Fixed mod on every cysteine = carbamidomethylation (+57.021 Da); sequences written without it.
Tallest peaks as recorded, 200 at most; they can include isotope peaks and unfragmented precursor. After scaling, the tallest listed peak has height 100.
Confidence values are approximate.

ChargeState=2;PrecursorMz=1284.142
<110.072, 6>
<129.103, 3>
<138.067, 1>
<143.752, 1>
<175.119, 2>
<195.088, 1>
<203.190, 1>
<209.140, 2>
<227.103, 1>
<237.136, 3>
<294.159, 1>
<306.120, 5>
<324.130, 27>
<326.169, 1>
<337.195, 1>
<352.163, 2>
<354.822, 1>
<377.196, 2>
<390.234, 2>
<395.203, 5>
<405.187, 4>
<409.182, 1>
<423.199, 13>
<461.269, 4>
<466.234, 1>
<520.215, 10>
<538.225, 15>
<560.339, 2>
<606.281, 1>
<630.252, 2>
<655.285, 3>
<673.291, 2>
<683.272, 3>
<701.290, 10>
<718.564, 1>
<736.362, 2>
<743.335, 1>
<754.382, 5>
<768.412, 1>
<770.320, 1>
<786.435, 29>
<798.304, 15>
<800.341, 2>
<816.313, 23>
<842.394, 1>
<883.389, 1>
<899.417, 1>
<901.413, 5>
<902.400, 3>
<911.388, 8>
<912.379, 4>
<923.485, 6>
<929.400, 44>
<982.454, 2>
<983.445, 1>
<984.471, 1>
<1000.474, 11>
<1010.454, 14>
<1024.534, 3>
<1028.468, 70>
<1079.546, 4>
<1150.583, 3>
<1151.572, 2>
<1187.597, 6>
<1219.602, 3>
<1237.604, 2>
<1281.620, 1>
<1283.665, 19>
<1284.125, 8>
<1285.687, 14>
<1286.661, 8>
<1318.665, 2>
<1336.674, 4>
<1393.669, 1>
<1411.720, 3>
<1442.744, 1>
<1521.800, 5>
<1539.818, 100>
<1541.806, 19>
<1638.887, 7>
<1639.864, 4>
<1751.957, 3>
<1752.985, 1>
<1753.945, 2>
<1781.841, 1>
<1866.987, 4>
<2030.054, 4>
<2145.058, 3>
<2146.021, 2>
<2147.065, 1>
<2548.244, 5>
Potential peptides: {"EGHVDYDLVPGVVYTHPEVASVGK": 0.99}
Modified residues: none
Molecular formula: C116H175N29O37
Bonds covered: 17 of 23
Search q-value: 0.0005
Neutral mass: 2566.269 Da
Order not fixed by the main ion series: G2-H3, G11-V12, P17-E18, S21-K24
Assignments: y4 390.234 | y5 461.269 | y6 560.339 | y8 786.435 | y9 923.485 | y10 1024.534 | y11 1187.597 | y12 1286.661 | y14 1442.744 | y15 1539.818 | y16 1638.887 | y17 1751.957 | y18 1866.987 | y19 2030.054 | y20 2145.058 | y23^2+ 1219.602 | b3 324.130 | b4 423.199 | b5 538.225 | b6 701.290 | b7 816.313 | b8 929.400 | b9 1028.468 | b12 1281.620 | b16 1781.841 | y1-18 129.103 | y8-18 768.412 | y15-18 1521.800 | b3-18 306.120 | b4-18 405.187 | b5-18 520.215 | b6-18 683.272 | b7-18 798.304 | b8-18 911.388 | b9-18 1010.454 | a4 395.203 | a6 673.291 | a9 1000.474 | internal-GH 195.088 | internal-HV-28 209.140 | internal-PE 227.103 | internal-HV 237.136 | internal-PEV 326.169 | internal-HVD 352.163 | internal-GHVD 409.182 | Imm-H 110.072

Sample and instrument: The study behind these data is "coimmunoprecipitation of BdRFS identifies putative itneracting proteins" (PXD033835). Derived from Brachypodium distachyon. The sample: material: leaf; health: healthy; extract: co-immunoprecipitation eluate, in-gel trypsin digest. Enzyme: trypsin. Which instrument? Q Exactive HF. Charge deconvolution was applied to those fragments whose charge was readable.